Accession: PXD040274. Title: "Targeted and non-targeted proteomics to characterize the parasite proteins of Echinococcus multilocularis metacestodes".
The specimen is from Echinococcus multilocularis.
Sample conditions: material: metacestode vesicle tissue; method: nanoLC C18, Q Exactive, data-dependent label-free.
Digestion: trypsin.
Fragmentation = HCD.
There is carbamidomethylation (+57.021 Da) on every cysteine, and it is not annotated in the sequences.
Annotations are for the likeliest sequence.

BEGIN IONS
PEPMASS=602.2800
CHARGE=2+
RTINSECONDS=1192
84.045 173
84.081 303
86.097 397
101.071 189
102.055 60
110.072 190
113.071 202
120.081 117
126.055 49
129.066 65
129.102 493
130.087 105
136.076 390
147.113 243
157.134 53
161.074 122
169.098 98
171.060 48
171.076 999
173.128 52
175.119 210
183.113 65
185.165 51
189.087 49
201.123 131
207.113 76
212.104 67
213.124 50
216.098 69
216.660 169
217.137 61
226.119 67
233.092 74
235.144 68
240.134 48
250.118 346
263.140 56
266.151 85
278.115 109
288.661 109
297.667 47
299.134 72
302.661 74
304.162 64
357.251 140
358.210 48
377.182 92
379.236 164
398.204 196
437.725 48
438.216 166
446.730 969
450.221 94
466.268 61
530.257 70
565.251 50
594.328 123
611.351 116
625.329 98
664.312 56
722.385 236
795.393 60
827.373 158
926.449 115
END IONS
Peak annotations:
- 147.113: y1
- 450.221: y4
- 565.251: y5
- 664.312: y6
- 827.373: y7
- 926.449: y8
- 278.115: b2
- 377.182: b3
- 129.102: y1-18
- 130.087: y1-17
- 250.118: a2
- 84.045: imm(E-18)
- 84.081: imm(K-17)
- 102.055: imm(E)
- 136.076: imm(Y)
Candidate peptides:
  NYVYVDSSEK (99%)
Modified residues: none | Theoretical neutral mass: 1202.5455 Da | Precursor error: -0.1 ppm | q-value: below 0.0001 | Protein: Alkaline phosphatase (EmuJ_000393300, A0A068Y3P0) | Position in protein: 274-283 | Species: Echinococcus multilocularis | Measured neutral mass: 1202.545 Da | Order not shown by the fragments: N1-Y2, S7-E9